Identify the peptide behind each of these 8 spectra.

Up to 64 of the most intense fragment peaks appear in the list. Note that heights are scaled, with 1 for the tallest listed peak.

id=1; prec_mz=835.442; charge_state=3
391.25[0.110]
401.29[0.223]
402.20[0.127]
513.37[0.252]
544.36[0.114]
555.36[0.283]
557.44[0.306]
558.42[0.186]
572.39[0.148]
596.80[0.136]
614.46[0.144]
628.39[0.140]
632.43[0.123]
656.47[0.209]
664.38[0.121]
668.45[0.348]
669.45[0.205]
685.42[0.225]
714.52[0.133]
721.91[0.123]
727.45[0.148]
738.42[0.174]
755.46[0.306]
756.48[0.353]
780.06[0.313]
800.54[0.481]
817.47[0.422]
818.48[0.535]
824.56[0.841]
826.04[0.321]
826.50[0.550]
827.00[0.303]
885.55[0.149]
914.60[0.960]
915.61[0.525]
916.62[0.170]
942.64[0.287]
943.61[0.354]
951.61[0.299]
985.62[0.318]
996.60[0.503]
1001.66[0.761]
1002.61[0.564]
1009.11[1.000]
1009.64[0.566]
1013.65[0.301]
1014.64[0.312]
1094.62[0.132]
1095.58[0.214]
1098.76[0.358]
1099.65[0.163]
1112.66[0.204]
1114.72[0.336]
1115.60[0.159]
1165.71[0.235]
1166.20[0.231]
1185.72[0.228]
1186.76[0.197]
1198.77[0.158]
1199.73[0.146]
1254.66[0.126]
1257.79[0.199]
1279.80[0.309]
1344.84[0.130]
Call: LWAEQDPGVVAIASDQPLTGPLAR
Estimated probability: 0.90
Lower-ranked matches: nothing close
Residues whose order the peaks leave open: L1-Q5, D6-V10, A11-I12, A13-Q16, G20-A23
Fragment ions:
| m/z | ion |
|---|---|
| 513.37 | y5 |
| 614.46 | y6 |
| 628.39 | b5 |
| 727.45 | y7 |
| 824.56 | y8 |
| 996.60 | b9 or b19²⁺ |
| 1095.58 | b10 |
| 1165.71 | b23²⁺ |
| 1279.80 | b12 |

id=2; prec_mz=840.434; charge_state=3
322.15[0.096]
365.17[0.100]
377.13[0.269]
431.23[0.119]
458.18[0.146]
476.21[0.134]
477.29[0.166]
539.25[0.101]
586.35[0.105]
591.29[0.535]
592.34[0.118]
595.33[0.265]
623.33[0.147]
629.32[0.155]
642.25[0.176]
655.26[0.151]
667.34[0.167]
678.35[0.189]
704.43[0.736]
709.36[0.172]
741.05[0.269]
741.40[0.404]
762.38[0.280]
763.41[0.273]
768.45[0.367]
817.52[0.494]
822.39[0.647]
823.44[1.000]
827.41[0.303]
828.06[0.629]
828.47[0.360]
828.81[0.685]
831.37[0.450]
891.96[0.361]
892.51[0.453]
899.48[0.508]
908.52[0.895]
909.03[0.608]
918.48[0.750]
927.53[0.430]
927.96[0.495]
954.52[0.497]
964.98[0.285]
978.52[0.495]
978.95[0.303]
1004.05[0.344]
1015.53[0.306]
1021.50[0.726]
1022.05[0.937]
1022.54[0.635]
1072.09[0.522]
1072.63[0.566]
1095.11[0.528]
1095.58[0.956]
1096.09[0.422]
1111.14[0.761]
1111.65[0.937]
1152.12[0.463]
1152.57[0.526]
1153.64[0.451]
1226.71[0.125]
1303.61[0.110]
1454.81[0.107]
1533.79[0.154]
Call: NVVDGVAHIYASFNNTIITISDR
Estimated probability: 0.90
Lower-ranked matches: nothing close
Residues whose order the peaks leave open: N1-A7, H8-S12, F13-N15, S21-R23
Fragment ions:
| m/z | ion |
|---|---|
| 377.13 | y3 |
| 591.29 | y5 |
| 592.34 | y5 13C |
| 655.26 | b7 |
| 678.35 | b13-H2O²⁺ |
| 704.43 | y6 |
| 817.52 | y7 |
| 908.52 | b17²⁺ |
| 918.48 | y8 |
| 964.98 | b18²⁺ |
| 1015.53 | b19²⁺ |
| 1072.09 | b20²⁺ |
| 1226.71 | b12 |

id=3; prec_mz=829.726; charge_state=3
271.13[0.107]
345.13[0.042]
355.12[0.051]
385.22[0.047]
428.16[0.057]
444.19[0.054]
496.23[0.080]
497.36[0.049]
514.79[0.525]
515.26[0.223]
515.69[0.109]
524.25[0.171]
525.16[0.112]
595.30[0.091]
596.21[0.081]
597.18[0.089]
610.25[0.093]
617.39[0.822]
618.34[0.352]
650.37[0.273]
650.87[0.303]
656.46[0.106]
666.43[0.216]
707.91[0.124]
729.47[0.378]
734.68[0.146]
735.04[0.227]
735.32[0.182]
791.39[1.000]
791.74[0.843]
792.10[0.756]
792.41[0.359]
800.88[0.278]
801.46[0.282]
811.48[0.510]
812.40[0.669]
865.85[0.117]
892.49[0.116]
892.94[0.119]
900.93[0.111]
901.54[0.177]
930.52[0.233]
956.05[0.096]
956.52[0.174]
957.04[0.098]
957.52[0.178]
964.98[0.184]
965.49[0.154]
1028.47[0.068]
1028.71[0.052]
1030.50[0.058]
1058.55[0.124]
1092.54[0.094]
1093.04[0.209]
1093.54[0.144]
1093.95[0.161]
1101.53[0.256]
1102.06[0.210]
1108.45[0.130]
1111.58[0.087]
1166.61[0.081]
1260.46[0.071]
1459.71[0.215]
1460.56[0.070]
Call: DGISWQAEGEDRDWTAEIRPR
Estimated probability: 0.99
Lower-ranked matches: nothing close
Residues whose order the peaks leave open: G2-I3, S4-E8, G9-E10, R12-D13, W14-I18, P20-R21
Fragment ions:
| m/z | ion |
|---|---|
| 345.13 | a4 |
| 355.12 | b4-H2O |
| 428.16 | y3 |
| 444.19 | b8²⁺ |
| 514.79 | y8²⁺ |
| 524.25 | y4-NH3 |
| 650.37 | y10²⁺ |
| 707.91 | y11²⁺ |
| 735.04 | y18³⁺ |
| 791.39 | y20³⁺ |
| 800.88 | y13²⁺ |
| 956.05 | y16-H2O²⁺ |
| 964.98 | y16²⁺ or b17-H2O²⁺ |
| 1028.47 | y8 |
| 1030.50 | b18²⁺ |
| 1092.54 | y18-H2O²⁺ |
| 1101.53 | y18²⁺ |
| 1108.45 | b19²⁺ |
| 1459.71 | b13 |
| 1460.56 | b13 13C |

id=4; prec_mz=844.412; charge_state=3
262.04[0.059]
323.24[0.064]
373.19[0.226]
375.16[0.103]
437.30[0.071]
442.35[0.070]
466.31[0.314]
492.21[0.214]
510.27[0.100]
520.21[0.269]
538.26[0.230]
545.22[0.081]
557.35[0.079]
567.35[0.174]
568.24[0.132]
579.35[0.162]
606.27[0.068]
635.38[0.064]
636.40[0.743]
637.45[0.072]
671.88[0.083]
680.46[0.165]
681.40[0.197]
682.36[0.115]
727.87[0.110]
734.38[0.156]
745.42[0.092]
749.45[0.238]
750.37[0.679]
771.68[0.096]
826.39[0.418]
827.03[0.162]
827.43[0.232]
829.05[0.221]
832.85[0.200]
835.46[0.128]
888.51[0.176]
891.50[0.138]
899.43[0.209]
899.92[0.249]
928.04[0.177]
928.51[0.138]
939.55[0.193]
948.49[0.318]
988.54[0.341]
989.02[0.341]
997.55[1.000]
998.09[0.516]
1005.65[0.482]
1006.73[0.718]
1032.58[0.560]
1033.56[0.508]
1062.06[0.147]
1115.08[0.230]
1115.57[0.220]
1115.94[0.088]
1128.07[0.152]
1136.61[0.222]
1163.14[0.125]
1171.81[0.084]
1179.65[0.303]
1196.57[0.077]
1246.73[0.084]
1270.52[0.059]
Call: EFNFPVQGIFSETGNDLGLYQR
Estimated probability: 0.99
Lower-ranked matches: nothing close
Residues whose order the peaks leave open: E1-F2, N3-F4, G8-I9, S11-E12, T13-D16, Q21-R22
Fragment ions:
| m/z | ion |
|---|---|
| 373.19 | b3-H2O |
| 466.31 | y3 |
| 510.27 | a4 |
| 520.21 | b4-H2O |
| 538.26 | b4 |
| 579.35 | y4 |
| 635.38 | b5 |
| 636.40 | y5 |
| 637.45 | y5 13C |
| 734.38 | b6 |
| 749.45 | y6 |
| 750.37 | y13²⁺ |
| 835.46 | y15²⁺ |
| 899.92 | y16²⁺ |
| 939.55 | b17-H2O²⁺ |
| 948.49 | b17²⁺ |
| 997.55 | y18²⁺ |
| 1032.58 | b9 |
| 1062.06 | y19-H2O²⁺ |
| 1115.08 | b20²⁺ |
| 1128.07 | y20²⁺ |
| 1136.61 | y10 |
| 1179.65 | b10 |

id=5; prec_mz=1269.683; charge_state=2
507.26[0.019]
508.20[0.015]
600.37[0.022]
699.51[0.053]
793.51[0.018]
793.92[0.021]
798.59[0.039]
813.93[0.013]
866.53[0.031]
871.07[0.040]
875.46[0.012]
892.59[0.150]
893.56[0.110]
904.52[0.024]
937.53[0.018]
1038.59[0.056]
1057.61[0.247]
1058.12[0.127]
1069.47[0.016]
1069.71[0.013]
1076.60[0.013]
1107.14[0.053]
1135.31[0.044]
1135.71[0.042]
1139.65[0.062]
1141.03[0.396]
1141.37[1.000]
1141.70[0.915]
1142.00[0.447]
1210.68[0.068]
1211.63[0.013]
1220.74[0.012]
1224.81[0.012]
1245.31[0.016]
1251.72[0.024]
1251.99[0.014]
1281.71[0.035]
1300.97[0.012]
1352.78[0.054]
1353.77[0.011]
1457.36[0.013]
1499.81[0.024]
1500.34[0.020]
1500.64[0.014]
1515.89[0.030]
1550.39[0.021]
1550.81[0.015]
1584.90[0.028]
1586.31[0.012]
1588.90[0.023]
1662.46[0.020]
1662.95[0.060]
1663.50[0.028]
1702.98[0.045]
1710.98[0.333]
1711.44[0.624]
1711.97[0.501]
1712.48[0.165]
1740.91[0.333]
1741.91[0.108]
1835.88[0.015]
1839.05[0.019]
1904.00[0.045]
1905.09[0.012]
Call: ILVVPLYPQYAAATTASTFDAVAR
Estimated probability: 0.90
Lower-ranked matches: nothing close
Residues whose order the peaks leave open: I1-V3, P5-L6, P8-Q9, S17-R24
Fragment ions:
| m/z | ion |
|---|---|
| 798.59 | b7 |
| 866.53 | y8 |
| 871.07 | y17²⁺ |
| 937.53 | y9 |
| 1038.59 | y10 |
| 1057.61 | y20²⁺ |
| 1107.14 | y21²⁺ |
| 1139.65 | y11 |
| 1210.68 | y12 |
| 1211.63 | y12 13C |
| 1281.71 | y13 |
| 1352.78 | y14 |
| 1353.77 | y14 13C |
| 1515.89 | y15 |
| 1584.90 | b15-NH3 |
| 1740.91 | y17 |
| 1741.91 | y17 13C |
| 1904.00 | y18 |
| 1905.09 | y18 13C |

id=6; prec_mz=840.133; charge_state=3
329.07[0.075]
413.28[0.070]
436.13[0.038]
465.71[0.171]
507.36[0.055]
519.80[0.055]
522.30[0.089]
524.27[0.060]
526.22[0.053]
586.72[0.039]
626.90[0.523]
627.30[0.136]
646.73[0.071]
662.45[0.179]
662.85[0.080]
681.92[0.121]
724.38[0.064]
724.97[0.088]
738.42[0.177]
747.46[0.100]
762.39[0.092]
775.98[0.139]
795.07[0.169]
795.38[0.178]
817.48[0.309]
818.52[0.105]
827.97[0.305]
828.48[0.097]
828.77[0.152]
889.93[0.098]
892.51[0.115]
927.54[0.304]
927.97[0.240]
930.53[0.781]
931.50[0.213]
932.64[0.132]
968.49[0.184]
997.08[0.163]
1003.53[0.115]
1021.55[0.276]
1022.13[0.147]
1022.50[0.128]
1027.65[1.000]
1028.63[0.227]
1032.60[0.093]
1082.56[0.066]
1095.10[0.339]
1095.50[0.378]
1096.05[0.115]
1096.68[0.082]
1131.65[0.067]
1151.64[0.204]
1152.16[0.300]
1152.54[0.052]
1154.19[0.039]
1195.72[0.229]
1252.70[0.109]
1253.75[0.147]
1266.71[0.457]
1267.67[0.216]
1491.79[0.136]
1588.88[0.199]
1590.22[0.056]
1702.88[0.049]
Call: GLELLEEAIGGLAPGAPIPGEVIFR
Estimated probability: 0.90
Lower-ranked matches: nothing close
Residues whose order the peaks leave open: G1-L4, E6-I9, P14-A16, P19-R25
Fragment ions:
| m/z | ion |
|---|---|
| 413.28 | b4 |
| 465.71 | y8²⁺ |
| 526.22 | b5 |
| 626.90 | y12²⁺ |
| 662.45 | y13²⁺ |
| 747.46 | y15²⁺ |
| 775.98 | y16²⁺ |
| 795.38 | b17²⁺ |
| 817.48 | y7 |
| 818.52 | y7 13C |
| 930.53 | y8 |
| 931.50 | y8 13C |
| 968.49 | b9 |
| 997.08 | y20²⁺ |
| 1027.65 | y9 |
| 1028.63 | y9 13C |
| 1082.56 | b11 |
| 1195.72 | b12 |
| 1252.70 | y12 |
| 1266.71 | b13 |
| 1267.67 | b13 13C |
| 1491.79 | b16 |
| 1588.88 | b17 |

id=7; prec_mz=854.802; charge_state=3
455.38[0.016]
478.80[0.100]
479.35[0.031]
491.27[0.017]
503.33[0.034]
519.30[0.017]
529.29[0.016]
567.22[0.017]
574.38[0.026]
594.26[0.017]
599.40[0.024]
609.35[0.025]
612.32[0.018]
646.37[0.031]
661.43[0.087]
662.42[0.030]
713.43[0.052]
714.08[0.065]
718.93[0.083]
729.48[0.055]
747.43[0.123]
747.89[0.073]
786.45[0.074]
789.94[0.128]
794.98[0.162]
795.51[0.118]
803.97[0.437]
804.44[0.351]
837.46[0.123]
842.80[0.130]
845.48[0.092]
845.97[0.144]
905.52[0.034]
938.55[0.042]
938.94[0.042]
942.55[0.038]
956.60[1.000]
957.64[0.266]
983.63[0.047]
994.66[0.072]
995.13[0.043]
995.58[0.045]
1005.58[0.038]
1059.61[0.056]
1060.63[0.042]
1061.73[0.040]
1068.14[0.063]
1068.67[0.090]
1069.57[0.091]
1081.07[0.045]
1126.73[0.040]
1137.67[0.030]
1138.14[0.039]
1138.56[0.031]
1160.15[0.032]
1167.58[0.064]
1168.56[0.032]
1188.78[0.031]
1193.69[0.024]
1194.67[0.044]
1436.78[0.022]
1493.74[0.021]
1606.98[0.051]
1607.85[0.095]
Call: DQALTSTDLLGHLAGIPVVSATINR
Estimated probability: 0.99
Lower-ranked matches: nothing close
Residues whose order the peaks leave open: D1-Q2, A3-L4, S6-A14, P17-V19
Fragment ions:
| m/z | ion |
|---|---|
| 478.80 | y9²⁺ |
| 503.33 | y4 |
| 529.29 | b5 |
| 574.38 | y5 |
| 661.43 | y6 |
| 662.42 | y6 13C |
| 718.93 | b14²⁺ |
| 747.43 | b15²⁺ |
| 794.98 | b16-H2O²⁺ |
| 803.97 | b16²⁺ |
| 938.55 | y9-H2O |
| 942.55 | b19-H2O²⁺ |
| 956.60 | y9 |
| 957.64 | y9 13C |
| 995.13 | b20²⁺ |
| 1068.14 | y21²⁺ |
| 1069.57 | y10 |
| 1081.07 | b22²⁺ |
| 1126.73 | y11 |
| 1137.67 | b23²⁺ |
| 1160.15 | y23²⁺ |
| 1194.67 | b24²⁺ |
| 1436.78 | b14 |
| 1493.74 | b15 |
| 1606.98 | b16 |

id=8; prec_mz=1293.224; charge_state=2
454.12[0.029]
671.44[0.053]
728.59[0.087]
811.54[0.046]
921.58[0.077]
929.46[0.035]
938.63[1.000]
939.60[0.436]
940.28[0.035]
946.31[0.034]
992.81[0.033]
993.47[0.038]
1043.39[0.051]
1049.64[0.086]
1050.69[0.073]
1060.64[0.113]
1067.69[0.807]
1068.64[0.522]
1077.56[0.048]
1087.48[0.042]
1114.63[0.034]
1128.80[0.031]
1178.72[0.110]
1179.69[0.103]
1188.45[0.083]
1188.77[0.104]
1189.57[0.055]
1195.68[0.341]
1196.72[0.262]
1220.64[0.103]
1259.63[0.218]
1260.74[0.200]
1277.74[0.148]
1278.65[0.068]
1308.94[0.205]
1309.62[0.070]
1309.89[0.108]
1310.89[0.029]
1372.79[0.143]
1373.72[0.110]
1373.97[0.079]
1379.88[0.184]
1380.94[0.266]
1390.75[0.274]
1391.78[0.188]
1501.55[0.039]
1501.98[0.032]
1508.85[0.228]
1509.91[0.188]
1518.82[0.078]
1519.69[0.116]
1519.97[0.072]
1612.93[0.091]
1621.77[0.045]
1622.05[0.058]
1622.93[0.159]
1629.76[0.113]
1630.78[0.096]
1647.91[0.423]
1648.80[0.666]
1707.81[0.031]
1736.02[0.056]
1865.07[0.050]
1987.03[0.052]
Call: TFTITSAEILEALQEPLGAIVGAIK
Estimated probability: 0.90
Lower-ranked matches: nothing close
Residues whose order the peaks leave open: T1-I9, P16-L17, A19-K25
Fragment ions:
| m/z | ion |
|---|---|
| 671.44 | y7 |
| 728.59 | y8 |
| 811.54 | y16²⁺ |
| 921.58 | y10-NH3 |
| 938.63 | y10 |
| 939.60 | y10 13C |
| 1049.64 | a10 or y11-H2O |
| 1060.64 | b10-NH3 |
| 1067.69 | y11 |
| 1068.64 | y11 13C |
| 1077.56 | b10 |
| 1178.72 | y12-NH3 or a11 |
| 1188.77 | b11-H2O |
| 1195.68 | y12 |
| 1196.72 | y12 13C |
| 1259.63 | b12-H2O |
| 1260.74 | b12-H2O 13C |
| 1277.74 | b12 |
| 1278.65 | b12 13C |
| 1308.94 | y13 |
| 1372.79 | b13-H2O |
| 1373.72 | b13-H2O 13C |
| 1379.88 | y14 |
| 1390.75 | b13 |
| 1391.78 | b13 13C |
| 1508.85 | y15 |
| 1509.91 | y15 13C |
| 1518.82 | b14 |
| 1622.05 | y16 |
| 1629.76 | b15-H2O |
| 1630.78 | b15-H2O 13C |
| 1647.91 | b15 |

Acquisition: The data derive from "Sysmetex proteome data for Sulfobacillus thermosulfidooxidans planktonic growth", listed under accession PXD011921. Part of a biomining project studying planktonic and biofilm cells of acidophilic bacteria during bioleaching of chalcopyrite, with single and mixed species cultures and different inoculation orders. This dataset covers the proteome of planktonic Sulfobacillus thermosulfidooxidans cells. Protein cleavage by trypsin. These spectra were measured on LTQ Orbitrap Elite. Expect fragment mass errors of up to 0.5 m/z.